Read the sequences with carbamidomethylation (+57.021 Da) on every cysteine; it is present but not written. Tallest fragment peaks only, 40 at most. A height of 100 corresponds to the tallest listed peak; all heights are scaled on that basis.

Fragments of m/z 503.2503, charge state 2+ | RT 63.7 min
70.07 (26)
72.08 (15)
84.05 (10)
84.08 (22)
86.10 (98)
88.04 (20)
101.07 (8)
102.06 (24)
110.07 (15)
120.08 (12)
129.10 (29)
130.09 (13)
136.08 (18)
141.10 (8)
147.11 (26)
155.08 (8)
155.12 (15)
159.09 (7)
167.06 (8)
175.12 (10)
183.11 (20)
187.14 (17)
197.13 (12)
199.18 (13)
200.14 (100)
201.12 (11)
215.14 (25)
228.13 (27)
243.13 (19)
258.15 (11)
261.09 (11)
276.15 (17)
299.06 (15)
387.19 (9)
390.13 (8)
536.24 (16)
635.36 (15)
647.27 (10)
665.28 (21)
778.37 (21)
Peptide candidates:
#1 NLIEMEEK: 99%
PTMs: none
Molecular formula: C42H72N10O16S
Theoretical neutral mass: 1004.4848 Da
Mass error: +1.2 ppm
Taxon: Caenorhabditis elegans
Residues the ladder does not order: N1-L2, M5-E6
Peak identities:
- imm. E-H2O, 84.05
- imm. K-NH3, 84.08
- imm. L/I, 86.10
- imm. E, 102.06
- y(1)-H2O, 129.10
- y(1)-NH3, 130.09
- y(1), 147.11
- a(2), 200.14
- internal-IE-CO, 215.14
- b(2), 228.13
- internal-IE, 243.13
- y(2)-H2O, 258.15
- internal-EM, 261.09
- y(2), 276.15
- y(3)-H2O, 387.19
- internal-EME, 390.13
- y(4), 536.24
- y(5)-H2O, 647.27
- y(5), 665.28
- y(6), 778.37

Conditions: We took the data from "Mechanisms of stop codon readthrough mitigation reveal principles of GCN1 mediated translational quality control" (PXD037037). Species in the dataset: Caenorhabditis elegans and Homo sapiens. Digestion was done with trypsin. Mass spectrometer Q Exactive HF, fragmentation HCD.